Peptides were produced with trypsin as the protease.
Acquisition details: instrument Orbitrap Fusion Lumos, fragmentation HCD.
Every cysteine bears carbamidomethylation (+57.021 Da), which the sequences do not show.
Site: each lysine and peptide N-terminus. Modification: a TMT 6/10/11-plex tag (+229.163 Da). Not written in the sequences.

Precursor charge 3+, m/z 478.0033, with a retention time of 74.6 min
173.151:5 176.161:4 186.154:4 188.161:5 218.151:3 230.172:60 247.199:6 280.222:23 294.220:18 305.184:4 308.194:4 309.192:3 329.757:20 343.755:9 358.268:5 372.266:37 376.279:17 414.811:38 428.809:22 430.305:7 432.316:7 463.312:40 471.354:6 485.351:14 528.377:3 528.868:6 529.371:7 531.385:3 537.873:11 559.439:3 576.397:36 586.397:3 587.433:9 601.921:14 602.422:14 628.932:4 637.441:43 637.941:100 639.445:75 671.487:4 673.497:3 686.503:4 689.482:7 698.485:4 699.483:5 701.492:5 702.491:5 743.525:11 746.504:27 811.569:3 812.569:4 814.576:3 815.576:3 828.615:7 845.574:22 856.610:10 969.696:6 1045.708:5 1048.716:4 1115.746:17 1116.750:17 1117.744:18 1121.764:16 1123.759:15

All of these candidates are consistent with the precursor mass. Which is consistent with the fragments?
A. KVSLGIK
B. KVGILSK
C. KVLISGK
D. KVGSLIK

Pick B, KVGILSK.

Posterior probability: 0.99
Peak labels:
intact tag: 230.172
b1^2+: 294.220
b2^2+: 343.755
y1-H2O: 358.268
b3^2+: 372.266
y1: 376.279
b4^2+: 428.809
y2: 463.312
b5^2+: 485.351
b6^2+: 528.868
b6^2+ isotope: 529.371
a1: 559.439
y3: 576.397
b1: 587.433
b2: 686.503
y4: 689.482
b3: 743.525
y5: 746.504
a4: 828.615
y6: 845.574
b4: 856.610
b5: 969.696